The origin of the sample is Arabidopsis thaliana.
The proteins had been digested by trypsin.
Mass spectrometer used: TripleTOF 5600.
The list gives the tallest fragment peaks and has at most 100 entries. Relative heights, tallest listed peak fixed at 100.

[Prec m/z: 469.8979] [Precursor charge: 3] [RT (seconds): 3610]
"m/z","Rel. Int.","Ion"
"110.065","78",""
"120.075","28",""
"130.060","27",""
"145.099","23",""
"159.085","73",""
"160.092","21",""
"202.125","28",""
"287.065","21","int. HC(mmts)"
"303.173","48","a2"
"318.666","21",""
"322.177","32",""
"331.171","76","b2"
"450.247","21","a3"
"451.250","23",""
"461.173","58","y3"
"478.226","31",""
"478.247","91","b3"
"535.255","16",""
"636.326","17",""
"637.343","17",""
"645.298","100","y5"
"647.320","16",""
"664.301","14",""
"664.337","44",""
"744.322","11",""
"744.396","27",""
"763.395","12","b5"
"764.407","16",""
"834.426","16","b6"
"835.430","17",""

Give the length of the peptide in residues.
Number of residues: 10.

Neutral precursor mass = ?
Subtract 1.00728 from the m/z and multiply the result by 3: 1406.672 Da.

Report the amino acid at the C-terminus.
Arginine, symbol R.

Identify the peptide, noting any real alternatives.
(itraq4)-GEFWVALHC(mmts)R
ID confidence: high, 99%

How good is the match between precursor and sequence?
From the calculated m/z, 469.8976, an error of +0.7 ppm follows.

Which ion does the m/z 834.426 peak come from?
The ion at m/z 834.426 is b6, corresponding to the first 6 residues (GEFWVA), charge 1+.